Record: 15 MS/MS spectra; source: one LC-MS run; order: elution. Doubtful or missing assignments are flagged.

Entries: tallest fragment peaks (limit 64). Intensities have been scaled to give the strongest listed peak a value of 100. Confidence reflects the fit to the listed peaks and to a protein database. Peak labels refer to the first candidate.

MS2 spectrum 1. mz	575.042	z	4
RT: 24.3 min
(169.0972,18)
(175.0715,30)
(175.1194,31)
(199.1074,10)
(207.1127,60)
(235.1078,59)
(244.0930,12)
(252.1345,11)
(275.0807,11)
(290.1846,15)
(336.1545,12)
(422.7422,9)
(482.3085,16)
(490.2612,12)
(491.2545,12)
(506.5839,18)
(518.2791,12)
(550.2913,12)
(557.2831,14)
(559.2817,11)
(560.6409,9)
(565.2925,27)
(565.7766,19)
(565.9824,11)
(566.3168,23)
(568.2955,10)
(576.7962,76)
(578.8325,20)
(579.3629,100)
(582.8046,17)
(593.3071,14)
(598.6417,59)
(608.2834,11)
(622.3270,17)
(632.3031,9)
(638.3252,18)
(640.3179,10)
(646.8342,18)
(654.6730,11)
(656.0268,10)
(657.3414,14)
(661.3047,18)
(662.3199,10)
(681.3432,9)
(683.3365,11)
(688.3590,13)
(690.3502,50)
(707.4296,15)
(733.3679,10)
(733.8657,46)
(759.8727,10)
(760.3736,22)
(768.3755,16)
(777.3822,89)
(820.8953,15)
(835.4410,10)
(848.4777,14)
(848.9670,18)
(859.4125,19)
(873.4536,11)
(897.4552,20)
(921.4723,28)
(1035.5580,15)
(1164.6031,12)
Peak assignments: 175.1194 (y1), 482.3085 (y4), 579.3629 (y5), 290.1846 (y5++), 707.4296 (y6), 422.7422 (y7++), 578.8325 (y10++), 897.4552 (y16++), 598.6417 (y16+++), 622.3270 (y17+++), 654.6730 (y18+++), 491.2545 (y18++++), 688.3590 (y19+++), 235.1078 (b2), 336.1545 (b3), 848.4777 (y16-H3PO4++), 207.1127 (a2)
Putative peptide: YATPAPSAKSS[+79.9663]PSKHQPPPIR [possible]; else YATPAPSAKS[+79.9663]SPSKHQPPPIR [unlikely]; else YATPAPS[+79.9663]AKSSPSKHQPPPIR [unlikely]
Localization is not certain.

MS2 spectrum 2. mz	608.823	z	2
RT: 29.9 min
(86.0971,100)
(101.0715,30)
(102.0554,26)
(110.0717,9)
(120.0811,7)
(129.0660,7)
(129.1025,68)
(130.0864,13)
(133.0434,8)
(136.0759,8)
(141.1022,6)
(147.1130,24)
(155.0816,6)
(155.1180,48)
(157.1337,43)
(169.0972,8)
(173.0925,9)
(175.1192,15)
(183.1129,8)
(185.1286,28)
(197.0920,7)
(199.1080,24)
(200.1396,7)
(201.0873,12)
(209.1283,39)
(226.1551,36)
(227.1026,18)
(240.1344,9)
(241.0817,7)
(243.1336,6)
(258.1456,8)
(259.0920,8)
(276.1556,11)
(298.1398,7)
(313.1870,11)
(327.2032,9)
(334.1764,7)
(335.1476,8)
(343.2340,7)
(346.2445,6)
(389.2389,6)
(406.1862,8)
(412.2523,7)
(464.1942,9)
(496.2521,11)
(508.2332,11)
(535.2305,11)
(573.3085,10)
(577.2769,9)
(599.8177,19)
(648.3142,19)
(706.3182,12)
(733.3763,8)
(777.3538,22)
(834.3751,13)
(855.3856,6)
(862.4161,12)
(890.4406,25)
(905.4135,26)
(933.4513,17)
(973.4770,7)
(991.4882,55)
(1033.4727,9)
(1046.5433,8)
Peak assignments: 175.1192 (y1), 335.1476 (y2), 406.1862 (y3), 535.2305 (y4), 648.3142 (y5), 777.3538 (y6), 890.4406 (y7), 991.4882 (y8), 496.2521 (y8++), 226.1551 (b2), 327.2032 (b3), 973.4770 (y8-H2O), 209.1283 (b2-NH3), 599.8177 (precursor-H2O++), 343.2340 (internal KTL), 86.0971 (imm. L/I), 102.0554 (imm. E), 133.0434 (imm. C(cam))
Putative peptide: [+26.0157]-AKTLEIEAC[+57.0215]R [possible]

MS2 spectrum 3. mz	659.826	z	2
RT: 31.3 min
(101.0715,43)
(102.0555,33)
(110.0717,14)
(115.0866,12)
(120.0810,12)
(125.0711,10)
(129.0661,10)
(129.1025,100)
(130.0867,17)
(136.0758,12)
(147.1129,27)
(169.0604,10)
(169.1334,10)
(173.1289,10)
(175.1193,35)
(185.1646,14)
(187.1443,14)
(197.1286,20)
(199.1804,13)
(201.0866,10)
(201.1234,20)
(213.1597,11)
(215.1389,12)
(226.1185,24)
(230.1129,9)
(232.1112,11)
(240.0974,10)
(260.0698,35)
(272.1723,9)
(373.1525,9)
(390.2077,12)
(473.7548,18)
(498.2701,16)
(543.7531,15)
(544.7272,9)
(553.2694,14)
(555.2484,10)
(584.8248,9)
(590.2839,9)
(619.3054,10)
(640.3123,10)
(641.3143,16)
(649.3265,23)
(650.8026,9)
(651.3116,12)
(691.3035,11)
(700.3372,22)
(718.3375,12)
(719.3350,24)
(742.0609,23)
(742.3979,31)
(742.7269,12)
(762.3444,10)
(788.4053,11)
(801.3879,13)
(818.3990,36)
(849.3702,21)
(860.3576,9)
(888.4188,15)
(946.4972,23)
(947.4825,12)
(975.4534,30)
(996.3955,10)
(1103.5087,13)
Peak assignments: 175.1193 (y1), 590.2839 (y5), 719.3350 (y6), 818.3990 (y7), 946.4972 (y8), 473.7548 (y8++), 260.0698 (b2), 373.1525 (b3), 801.3879 (y7-NH3), 651.3116 (precursor-NH3++), 101.0715 (imm. Q), 102.0555 (imm. E)
Putative peptide: [+27.9949]-C[+57.0215]AIKVEQSAER [likely]

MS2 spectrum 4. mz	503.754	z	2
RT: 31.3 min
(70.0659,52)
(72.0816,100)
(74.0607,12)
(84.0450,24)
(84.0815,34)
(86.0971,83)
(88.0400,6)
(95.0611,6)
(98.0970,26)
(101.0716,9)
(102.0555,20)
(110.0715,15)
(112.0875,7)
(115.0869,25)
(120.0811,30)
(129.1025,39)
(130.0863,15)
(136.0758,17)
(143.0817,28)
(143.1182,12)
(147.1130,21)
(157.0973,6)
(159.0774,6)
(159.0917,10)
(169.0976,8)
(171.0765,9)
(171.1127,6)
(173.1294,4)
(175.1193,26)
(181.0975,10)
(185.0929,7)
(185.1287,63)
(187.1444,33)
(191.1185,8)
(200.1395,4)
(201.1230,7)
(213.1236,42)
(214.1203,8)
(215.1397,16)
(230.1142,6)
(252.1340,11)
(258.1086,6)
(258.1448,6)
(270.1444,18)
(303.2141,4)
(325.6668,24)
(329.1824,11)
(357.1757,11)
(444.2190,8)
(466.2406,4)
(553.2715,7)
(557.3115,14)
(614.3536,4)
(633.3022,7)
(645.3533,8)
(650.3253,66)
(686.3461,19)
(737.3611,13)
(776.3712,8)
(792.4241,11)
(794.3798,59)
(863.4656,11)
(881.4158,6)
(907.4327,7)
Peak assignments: 175.1193 (y1), 466.2406 (y4), 553.2715 (y5), 650.3253 (y6), 325.6668 (y6++), 737.3611 (y7), 794.3798 (y8), 881.4158 (y9), 213.1236 (b2), 270.1444 (b3), 357.1757 (b4), 633.3022 (y6-NH3), 776.3712 (y8-H2O), 252.1340 (b3-H2O), 98.0970 (a1), 185.1287 (a2), 329.1824 (a4), 157.0973 (internal SP-CO), 185.0929 (internal SP), 70.0659 (imm. P), 72.0816 (imm. V), 112.0875 (imm. R-NH3), 120.0811 (imm. F)
Putative peptide: [+26.0157]-VSGSPSSGFR [likely]

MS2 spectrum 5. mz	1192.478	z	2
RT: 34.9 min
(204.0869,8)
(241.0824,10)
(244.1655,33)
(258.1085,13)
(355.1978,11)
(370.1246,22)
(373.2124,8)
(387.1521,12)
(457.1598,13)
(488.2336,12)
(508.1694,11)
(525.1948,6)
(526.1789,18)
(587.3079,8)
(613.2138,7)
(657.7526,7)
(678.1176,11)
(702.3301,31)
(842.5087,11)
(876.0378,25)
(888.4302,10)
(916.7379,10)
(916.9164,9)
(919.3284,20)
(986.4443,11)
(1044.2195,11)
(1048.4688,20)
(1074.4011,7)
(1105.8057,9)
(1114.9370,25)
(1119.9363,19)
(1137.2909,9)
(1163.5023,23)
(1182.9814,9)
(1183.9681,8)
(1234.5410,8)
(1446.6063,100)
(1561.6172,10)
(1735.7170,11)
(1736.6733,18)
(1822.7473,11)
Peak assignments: 244.1655 (y2), 373.2124 (y3), 488.2336 (y4), 587.3079 (y5), 702.3301 (y6), 888.4302 (y8), 1048.4688 (y9), 1163.5023 (y10), 1234.5410 (y11), 1446.6063 (y13), 1561.6172 (y14), 1735.7170 (y16), 1822.7473 (y17), 258.1085 (b2), 387.1521 (b3), 355.1978 (y3-H2O), 241.0824 (b2-NH3), 370.1246 (b3-NH3), 457.1598 (b4-NH3), 919.3284 (b9-H2O), 1182.9814 (precursor-H2O++)
Putative peptide: QEESSSSSDPDADC[+57.0215]SVDVDEPK via the M+1 peak [confident]
Monoisotopic mass: 2381.9289 Da

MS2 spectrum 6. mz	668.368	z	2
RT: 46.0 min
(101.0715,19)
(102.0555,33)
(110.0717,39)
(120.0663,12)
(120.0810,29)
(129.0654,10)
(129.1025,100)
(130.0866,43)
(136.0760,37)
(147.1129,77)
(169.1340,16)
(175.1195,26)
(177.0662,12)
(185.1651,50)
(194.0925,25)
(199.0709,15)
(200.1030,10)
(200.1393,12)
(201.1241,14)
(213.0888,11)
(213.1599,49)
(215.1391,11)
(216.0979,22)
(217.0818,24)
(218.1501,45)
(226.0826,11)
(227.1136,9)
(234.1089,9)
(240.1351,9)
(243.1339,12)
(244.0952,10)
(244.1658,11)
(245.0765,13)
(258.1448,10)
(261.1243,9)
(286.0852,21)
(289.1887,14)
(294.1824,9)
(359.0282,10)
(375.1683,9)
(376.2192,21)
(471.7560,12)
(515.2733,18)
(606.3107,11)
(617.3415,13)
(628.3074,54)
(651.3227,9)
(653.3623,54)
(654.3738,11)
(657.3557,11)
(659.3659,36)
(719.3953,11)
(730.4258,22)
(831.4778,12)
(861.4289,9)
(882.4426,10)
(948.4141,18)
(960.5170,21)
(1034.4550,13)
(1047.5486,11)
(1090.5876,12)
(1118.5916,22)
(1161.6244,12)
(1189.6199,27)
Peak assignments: -
Putative peptide: no reliable match

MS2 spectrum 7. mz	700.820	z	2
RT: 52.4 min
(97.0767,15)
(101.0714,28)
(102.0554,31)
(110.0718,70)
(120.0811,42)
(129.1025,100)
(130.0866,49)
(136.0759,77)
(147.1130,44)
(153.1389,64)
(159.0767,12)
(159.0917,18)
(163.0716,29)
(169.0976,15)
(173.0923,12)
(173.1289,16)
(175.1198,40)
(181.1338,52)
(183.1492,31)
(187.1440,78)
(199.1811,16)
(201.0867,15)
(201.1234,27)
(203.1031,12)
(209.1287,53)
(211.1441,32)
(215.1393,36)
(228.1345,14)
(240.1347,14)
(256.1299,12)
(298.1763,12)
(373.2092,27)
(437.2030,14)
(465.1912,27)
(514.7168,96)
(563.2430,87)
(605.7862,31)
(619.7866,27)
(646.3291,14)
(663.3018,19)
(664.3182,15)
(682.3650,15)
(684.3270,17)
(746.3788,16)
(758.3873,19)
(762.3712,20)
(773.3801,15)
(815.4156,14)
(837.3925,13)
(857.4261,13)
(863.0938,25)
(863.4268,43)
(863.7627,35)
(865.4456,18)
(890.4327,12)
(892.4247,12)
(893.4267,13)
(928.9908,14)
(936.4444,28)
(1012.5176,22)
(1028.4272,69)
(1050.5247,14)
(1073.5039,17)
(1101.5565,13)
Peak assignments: 163.0716 (y2), 373.2092 (y4), 773.3801 (y7), 936.4444 (y8), 1073.5039 (y9), 465.1912 (b4), 1028.4272 (b8), 514.7168 (b8++), 563.2430 (b9++), 619.7866 (b10++), 663.3018 (b11++), 298.1763 (internal PLS), 102.0554 (imm. E), 110.0718 (imm. H), 136.0759 (imm. Y)
Putative peptide: C[+39.9949]AIHYREDPLSG [likely]

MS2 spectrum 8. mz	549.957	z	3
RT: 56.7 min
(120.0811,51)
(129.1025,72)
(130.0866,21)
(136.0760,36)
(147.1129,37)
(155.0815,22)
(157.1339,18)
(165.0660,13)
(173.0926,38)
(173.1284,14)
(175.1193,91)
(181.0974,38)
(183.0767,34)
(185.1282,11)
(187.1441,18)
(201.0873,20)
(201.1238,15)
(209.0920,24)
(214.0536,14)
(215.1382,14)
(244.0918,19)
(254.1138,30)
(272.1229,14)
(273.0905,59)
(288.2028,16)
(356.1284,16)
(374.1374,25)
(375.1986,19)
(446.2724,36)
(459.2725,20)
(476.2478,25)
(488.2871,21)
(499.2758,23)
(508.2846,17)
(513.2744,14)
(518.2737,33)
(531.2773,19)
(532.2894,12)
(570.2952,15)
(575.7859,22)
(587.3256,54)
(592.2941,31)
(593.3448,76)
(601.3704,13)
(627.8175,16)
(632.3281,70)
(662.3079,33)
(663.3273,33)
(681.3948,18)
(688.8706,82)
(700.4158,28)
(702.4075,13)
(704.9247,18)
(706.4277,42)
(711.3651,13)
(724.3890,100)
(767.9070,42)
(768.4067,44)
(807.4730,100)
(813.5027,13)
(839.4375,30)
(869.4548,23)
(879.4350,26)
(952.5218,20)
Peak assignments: 175.1193 (y1), 879.4350 (y7), 518.2737 (y8++), 575.7859 (y9++), 632.3281 (y10++), 688.8706 (y11++), 724.3890 (y12++), 767.9070 (y13++), 201.0873 (b2), 272.1229 (b3), 183.0767 (b2-H2O), 254.1138 (b3-H2O), 173.0926 (a2), 120.0811 (imm. F), 136.0760 (imm. Y), 768.4067 (y13++ isotope)
Putative peptide: [+42.0106]-ASALIDRPAPYFER [likely]

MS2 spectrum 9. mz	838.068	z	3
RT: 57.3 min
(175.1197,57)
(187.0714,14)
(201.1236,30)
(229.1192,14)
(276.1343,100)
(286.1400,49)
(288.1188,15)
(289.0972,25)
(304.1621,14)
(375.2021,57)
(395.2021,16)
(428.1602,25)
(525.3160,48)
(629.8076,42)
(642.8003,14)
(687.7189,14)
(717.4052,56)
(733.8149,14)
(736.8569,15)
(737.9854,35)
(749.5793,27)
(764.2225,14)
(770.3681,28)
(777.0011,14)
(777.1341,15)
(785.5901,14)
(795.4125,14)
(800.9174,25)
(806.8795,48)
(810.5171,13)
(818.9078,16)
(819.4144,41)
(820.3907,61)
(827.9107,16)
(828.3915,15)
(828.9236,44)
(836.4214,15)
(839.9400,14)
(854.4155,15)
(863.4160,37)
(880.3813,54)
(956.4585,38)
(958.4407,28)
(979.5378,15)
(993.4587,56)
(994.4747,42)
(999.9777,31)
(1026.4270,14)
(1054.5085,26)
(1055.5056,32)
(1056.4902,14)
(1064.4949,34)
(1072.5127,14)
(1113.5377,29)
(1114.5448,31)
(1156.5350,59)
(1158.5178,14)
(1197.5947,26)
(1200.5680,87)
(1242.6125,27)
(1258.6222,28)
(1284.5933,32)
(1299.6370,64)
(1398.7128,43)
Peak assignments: 175.1197 (y1), 395.2021 (y3), 854.4155 (y7), 1054.5085 (y9), 806.8795 (y14++), 863.4160 (y15++), 956.4585 (y16++), 999.9777 (y17++), 1064.4949 (y18++), 187.0714 (b2), 286.1400 (b3), 1055.5056 (y18-H2O++), 1197.5947 (b11-NH3), 993.4587 (b18-NH3++)
Putative peptide: ADVVESWIGEKEN[+0.9840]SLKTDDYGR [probable]
Monoisotopic mass: 2511.1765 Da

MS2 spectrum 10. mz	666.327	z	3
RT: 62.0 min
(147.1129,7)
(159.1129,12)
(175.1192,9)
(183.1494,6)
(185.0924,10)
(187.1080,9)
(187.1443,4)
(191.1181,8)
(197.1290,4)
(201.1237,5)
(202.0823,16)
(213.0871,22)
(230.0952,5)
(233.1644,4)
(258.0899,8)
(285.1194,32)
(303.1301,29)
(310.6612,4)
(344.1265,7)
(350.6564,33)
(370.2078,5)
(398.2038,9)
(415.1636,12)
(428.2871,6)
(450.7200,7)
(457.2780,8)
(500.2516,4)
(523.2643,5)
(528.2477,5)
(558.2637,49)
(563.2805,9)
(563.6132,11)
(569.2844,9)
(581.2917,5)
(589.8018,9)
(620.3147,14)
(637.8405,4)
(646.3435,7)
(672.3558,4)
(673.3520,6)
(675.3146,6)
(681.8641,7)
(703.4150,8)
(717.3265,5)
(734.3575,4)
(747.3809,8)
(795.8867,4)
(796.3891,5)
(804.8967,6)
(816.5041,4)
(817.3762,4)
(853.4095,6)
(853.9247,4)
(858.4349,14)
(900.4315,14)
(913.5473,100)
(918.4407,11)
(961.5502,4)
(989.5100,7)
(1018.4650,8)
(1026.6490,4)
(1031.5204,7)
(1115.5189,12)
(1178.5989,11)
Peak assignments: 175.1192 (y1), 523.2643 (y5), 620.3147 (y6), 310.6612 (y6++), 734.3575 (y7), 187.1080 (b2), 918.4407 (b8), 1031.5204 (b9), 717.3265 (y7-NH3), 900.4315 (b8-H2O), 159.1129 (a2)
Putative peptide: VSPDM[+57.0215]AIFITMNPGYAGR [unlikely]; else VSPD[+57.0215]MAIFITMNPGYAGR [unlikely]
Localization is not certain.

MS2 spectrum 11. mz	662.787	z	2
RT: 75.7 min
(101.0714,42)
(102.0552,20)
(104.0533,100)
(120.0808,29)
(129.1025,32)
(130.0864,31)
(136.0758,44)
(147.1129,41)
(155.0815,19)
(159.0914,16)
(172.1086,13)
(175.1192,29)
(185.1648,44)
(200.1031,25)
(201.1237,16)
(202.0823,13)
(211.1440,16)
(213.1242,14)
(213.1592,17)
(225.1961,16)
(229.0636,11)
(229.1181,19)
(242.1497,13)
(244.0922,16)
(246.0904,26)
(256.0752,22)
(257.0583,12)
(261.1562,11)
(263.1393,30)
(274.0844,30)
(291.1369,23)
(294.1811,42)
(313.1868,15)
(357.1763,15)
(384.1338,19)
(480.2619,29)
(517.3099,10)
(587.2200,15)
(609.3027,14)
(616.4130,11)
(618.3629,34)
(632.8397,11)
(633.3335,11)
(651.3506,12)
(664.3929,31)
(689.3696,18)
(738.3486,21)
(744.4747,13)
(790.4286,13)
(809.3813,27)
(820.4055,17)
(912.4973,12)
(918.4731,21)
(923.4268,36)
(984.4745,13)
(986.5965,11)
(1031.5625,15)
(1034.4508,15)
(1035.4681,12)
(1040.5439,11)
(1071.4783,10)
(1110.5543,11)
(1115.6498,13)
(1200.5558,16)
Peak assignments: 147.1129 (y1), 294.1811 (y2), 480.2619 (y3), 609.3027 (y4), 738.3486 (y5), 809.3813 (y6), 923.4268 (y7), 274.0844 (b2), 587.2200 (b5), 129.1025 (y1-H2O), 130.0864 (y1-NH3), 1034.4508 (y8-NH3), 256.0752 (b2-H2O), 257.0583 (b2-NH3), 384.1338 (b3-H2O), 246.0904 (a2), 101.0714 (imm. Q), 102.0552 (imm. E), 104.0533 (imm. M), 120.0808 (imm. F), 159.0914 (imm. W)
Putative peptide: [+27.9949]-NMQNAEEWFK [likely]

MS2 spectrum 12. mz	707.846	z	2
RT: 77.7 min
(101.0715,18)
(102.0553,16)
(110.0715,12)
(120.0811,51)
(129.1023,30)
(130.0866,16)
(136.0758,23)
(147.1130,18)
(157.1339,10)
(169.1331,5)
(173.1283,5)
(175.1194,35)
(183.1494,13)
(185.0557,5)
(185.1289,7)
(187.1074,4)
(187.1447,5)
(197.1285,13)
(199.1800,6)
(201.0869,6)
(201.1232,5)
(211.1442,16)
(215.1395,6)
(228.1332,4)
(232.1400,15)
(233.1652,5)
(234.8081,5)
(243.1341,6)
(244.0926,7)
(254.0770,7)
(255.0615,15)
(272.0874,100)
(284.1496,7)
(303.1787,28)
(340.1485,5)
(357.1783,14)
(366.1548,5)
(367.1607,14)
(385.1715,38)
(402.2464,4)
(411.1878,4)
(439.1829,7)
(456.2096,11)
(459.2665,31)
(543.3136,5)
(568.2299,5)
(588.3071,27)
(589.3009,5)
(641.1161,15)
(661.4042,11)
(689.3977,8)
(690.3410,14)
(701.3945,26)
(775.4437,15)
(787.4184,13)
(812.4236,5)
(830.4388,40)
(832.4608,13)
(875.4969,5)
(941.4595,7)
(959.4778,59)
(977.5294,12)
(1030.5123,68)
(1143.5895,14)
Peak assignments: 175.1194 (y1), 232.1400 (y2), 303.1787 (y3), 402.2464 (y4), 459.2665 (y5), 588.3071 (y6), 701.3945 (y7), 830.4388 (y8), 959.4778 (y9), 1030.5123 (y10), 1143.5895 (y11), 272.0874 (b2), 385.1715 (b3), 456.2096 (b4), 812.4236 (y8-H2O), 941.4595 (y9-H2O), 254.0770 (b2-H2O), 255.0615 (b2-NH3), 367.1607 (b3-H2O), 439.1829 (b4-NH3), 568.2299 (b5-NH3), 244.0926 (a2), 357.1783 (a3), 157.1339 (internal LA-CO), 185.1289 (internal LA), 201.0869 (internal AE), 215.1395 (internal EL-CO), 228.1332 (internal NL), 243.1341 (internal EL), 102.0553 (imm. E)
Putative peptide: [+42.0106]-DNLAEELEGVAGR [possible]

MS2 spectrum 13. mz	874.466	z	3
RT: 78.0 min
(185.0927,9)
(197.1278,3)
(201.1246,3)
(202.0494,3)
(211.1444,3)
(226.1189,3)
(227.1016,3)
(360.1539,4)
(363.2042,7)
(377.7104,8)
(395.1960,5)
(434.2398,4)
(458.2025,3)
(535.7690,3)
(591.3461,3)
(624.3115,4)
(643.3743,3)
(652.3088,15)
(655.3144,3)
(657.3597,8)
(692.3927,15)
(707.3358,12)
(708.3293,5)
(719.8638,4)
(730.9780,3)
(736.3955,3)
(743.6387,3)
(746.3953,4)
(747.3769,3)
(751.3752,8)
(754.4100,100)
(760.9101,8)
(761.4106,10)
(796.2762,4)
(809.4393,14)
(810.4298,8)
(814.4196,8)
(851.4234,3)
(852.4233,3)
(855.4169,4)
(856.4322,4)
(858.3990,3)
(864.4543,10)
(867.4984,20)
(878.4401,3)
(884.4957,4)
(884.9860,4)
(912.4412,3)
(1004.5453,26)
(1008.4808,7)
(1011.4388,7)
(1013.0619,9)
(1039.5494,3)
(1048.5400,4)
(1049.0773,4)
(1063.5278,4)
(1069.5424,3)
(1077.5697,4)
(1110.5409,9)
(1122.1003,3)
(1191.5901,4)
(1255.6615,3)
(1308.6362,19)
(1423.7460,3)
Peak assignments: 657.3597 (y7), 754.4100 (y8), 377.7104 (y8++), 867.4984 (y9), 1255.6615 (y12), 1423.7460 (y14), 760.9101 (y15++), 809.4393 (y16++), 692.3927 (b7), 1004.5453 (b11), 736.3955 (y8-H2O), 211.1444 (internal IP), 226.1189 (internal APG), 227.1016 (internal PE), 363.2042 (internal APPP), 395.1960 (internal APPE), 434.2398 (internal PPPAA), 458.2025 (internal PAAW[+31.9898]), 652.3088 (internal PPPAAW[+31.9898]), 761.4106 (y15++ isotope)
Putative peptide: LLAPPEAPGSAPPPAAW[+31.9898]VIPGPTTGPK [possible]

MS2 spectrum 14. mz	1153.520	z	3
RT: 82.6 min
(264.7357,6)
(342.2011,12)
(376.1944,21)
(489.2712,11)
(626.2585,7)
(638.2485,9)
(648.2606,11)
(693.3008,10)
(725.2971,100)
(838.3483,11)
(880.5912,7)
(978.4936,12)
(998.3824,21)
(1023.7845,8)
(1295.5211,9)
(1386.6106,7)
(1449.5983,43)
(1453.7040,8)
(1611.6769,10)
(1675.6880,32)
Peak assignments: 376.1944 (y4), 638.2485 (y6), 998.3824 (y10), 1295.5211 (y13), 648.2606 (y13++), 1449.5983 (y15), 725.2971 (y15++), 1675.6880 (y17), 838.3483 (y17++), 342.2011 (b3), 489.2712 (b4), 693.3008 (y15-CH4SO++), 626.2585 (internal PAC[+57.0215]PEA)
Putative peptide: EVIFLGPAPAC[+57.0215]PEAWGSPEPGPAESSADM[+15.9949]DGSGR via the M+1 peak [possible]

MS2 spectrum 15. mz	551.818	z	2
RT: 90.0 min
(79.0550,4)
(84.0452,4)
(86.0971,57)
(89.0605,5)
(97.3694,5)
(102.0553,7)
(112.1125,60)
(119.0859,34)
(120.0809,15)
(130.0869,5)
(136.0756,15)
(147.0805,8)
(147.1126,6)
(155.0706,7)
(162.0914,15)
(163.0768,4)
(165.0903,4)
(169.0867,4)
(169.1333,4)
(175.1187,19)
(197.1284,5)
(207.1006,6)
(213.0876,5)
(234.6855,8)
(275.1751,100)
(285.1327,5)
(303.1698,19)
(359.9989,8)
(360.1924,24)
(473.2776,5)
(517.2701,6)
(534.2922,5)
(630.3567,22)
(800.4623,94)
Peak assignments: 175.1187 (y1), 517.2701 (y4), 630.3567 (y5), 800.4623 (y7), 303.1698 (b2), 360.1924 (b3), 473.2776 (b4), 162.0914 (a1), 275.1751 (a2), 84.0452 (imm. E-H2O), 86.0971 (imm. L/I), 102.0553 (imm. E), 136.0756 (imm. Y)
Putative peptide: [+26.0157]-YLGLLENVR [probable]
Monoisotopic mass: 1101.6182 Da

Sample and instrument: Species in the dataset: Homo sapiens and Mus musculus. The study maps the composition of the excitatory synapse by proteomics of postsynaptic density (PSD) preparations from human iPSC-derived induced neurons and third-trimester fetal human cortex. It also maps the interactors of the neurodevelopmental disorder proteins CUL3 and DDX3X by immunoprecipitation from adult mouse cortex, with IgG as control. The sample was digested using trypsin. Fragmentation by HCD; spectra measured on Q Exactive.